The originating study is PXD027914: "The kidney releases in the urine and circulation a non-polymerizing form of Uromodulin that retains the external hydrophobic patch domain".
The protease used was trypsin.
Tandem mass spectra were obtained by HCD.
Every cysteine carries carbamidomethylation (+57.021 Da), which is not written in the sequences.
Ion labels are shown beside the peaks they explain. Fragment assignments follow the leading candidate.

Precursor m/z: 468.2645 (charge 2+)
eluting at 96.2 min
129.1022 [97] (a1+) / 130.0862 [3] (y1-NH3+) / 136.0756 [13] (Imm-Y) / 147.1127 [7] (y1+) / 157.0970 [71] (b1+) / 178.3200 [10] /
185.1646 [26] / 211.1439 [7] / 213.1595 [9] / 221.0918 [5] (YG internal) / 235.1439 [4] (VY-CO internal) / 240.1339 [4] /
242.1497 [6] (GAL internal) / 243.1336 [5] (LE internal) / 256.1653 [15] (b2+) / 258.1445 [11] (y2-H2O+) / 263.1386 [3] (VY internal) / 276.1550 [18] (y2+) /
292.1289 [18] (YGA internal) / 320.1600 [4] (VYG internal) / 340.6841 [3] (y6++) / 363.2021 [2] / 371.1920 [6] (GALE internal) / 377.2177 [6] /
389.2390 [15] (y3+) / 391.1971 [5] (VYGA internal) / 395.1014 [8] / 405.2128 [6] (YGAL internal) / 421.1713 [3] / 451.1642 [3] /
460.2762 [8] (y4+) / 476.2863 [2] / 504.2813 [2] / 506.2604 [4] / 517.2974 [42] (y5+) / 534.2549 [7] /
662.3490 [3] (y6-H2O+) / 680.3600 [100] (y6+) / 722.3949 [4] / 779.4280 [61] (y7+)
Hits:
1. (+43.01)-IVYGALEK, probability 90%
Mods: carbamylation on the N-terminus
Chemical formula: C43H70N10O13
Error: +2.2 ppm
Observed mass: 934.514 Da
Order not shown by the fragments: none